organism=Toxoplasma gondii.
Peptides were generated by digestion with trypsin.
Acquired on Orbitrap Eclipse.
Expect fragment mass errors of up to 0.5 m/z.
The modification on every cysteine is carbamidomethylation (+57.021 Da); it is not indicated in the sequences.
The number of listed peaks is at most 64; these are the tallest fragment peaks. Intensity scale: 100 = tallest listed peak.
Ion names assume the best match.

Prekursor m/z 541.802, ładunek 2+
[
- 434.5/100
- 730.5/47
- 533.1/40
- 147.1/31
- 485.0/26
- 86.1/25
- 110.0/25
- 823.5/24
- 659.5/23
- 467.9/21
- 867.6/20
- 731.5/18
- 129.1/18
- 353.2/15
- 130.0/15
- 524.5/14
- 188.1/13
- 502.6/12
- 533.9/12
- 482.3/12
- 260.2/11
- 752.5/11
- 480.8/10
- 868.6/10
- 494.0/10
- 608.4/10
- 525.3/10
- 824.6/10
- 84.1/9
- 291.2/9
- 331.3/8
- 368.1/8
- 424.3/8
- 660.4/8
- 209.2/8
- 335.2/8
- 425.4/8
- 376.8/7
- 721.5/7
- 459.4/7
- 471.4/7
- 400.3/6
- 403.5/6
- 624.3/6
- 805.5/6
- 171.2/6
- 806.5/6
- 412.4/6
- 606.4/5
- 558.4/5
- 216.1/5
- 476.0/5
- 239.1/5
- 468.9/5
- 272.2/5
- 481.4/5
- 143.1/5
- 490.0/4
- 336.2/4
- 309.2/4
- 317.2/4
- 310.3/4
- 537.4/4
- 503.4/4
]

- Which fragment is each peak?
  86.1 (imm. L/I), 110.0 (imm. H), 129.1 (y1-H2O), 147.1 (y1), 188.1 (a2), 216.1 (b2), 260.2 (y2), 331.3 (y3), 335.2 (b3-H2O), 353.2 (b3), 424.3 (b4), 434.5 (y8++), 459.4 (y4), 485.0 (y9++), 525.3 (b5), 533.1 (p-H2O++), 558.4 (y5), 606.4 (b6-H2O), 624.3 (b6), 659.5 (y6), 660.4 (y6 isotope), 730.5 (y7), 731.5 (y7 isotope), 752.5 (b7), 805.5 (b8-H2O), 823.5 (b8), 824.6 (b8 isotope), 867.6 (y8), 868.6 (y8 isotope)

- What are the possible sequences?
  NTHATVQAIK - 0.99

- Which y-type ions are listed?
  y1, y2, y3, y4, y5, y6, y7, y8 and y9.